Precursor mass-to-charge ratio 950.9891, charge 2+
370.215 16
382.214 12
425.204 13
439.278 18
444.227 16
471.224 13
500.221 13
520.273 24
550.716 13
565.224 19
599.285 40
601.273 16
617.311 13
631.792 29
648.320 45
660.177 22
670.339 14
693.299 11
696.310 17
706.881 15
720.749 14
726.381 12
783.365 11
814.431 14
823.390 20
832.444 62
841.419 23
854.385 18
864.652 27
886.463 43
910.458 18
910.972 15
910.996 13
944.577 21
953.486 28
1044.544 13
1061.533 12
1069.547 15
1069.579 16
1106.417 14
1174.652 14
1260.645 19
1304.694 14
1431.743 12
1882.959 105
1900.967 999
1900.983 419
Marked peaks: 471.22 -> b4; 599.29 -> b5; 648.32 -> y5; 706.88 -> y12-H2O^2; 814.43 -> y7-H2O; 823.39 -> b7-NH3; 832.44 -> y7; 886.46 -> y15^2; 1044.54 -> y9-NH3; 1061.53 -> y9; 1069.55 -> b9; 1174.65 -> y10; 1900.97 -> precursor
Sequences that fit:
1) ENNIQQLTQAIEDEKK	0.90
Mods: none | Formula: C79H133N23O31 | Calculated mass: 1899.9538 Da | Mass error: +5.2 ppm | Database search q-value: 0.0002 | Measured neutral mass: 1899.964 Da

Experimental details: Proteins were digested with trypsin. Spectrometer: timsTOF Pro.